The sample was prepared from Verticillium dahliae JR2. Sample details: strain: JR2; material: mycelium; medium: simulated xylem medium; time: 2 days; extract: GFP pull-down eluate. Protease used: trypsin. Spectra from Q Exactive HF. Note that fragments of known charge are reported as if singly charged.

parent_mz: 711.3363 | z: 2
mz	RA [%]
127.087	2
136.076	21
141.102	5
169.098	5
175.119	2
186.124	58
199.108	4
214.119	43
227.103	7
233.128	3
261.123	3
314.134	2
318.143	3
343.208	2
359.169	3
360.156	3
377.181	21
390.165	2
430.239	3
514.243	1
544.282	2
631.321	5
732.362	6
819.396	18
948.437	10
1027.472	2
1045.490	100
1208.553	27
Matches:
1. NVYPESTSNSPAR (0.99)
Chemical formula: C59H92N18O23 | Precursor error: -0.2 ppm | Intensity explained: 99% | Bonds covered: 10 of 12 | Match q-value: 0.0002 | Observed mass: 1420.658 Da
Assignments: 136.076 -> Imm-Y; 141.102 -> PA-CO internal; 169.098 -> PA internal; 175.119 -> y1; 186.124 -> a2; 199.108 -> PE-CO internal; 214.119 -> b2; 227.103 -> PE internal; 233.128 -> YP-CO internal; 261.123 -> YP internal; 314.134 -> PES internal; 343.208 -> y3; 359.169 -> b3-H2O; 360.156 -> b3-NH3; 377.181 -> b3; 390.165 -> YPE internal; 430.239 -> y4; 514.243 -> y10-H2O++; 544.282 -> y5; 631.321 -> y6; 732.362 -> y7; 819.396 -> y8; 948.437 -> y9; 1027.472 -> y10-H2O; 1045.490 -> y10; 1208.553 -> y11